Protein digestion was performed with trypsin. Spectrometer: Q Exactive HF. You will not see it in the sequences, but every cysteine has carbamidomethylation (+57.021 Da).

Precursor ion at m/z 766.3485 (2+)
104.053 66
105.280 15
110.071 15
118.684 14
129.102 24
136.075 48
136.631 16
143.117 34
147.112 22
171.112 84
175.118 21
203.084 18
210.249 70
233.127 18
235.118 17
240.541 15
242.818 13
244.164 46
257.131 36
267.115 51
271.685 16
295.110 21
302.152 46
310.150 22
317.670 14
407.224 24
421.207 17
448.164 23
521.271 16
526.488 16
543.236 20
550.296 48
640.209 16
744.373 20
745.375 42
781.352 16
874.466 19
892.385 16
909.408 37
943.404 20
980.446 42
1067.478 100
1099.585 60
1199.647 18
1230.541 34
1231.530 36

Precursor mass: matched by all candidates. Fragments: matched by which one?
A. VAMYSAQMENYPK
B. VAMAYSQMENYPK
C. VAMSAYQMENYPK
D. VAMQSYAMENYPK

Selected: A, VAMYSAQMENYPK. How many b and y ions match? 11 for A, 9 for B, 9 for C and 8 for D.

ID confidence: 99%
Annotation:
| m/z | ion |
|---|---|
| 147.112 | y1 |
| 244.164 | y2 |
| 407.224 | y3 |
| 521.271 | y4 |
| 781.352 | y6 |
| 909.408 | y7 |
| 980.446 | y8 |
| 1067.478 | y9 |
| 1230.541 | y10 |
| 171.112 | b2 |
| 302.152 | b3 |
| 129.102 | y1-H2O |
| 892.385 | y7-NH3 |
| 143.117 | a2 |
| 203.084 | int(AM) |
| 267.115 | int(MY-CO) |
| 295.110 | int(MY) |
| 104.053 | imm. M |
| 136.075 | imm. Y |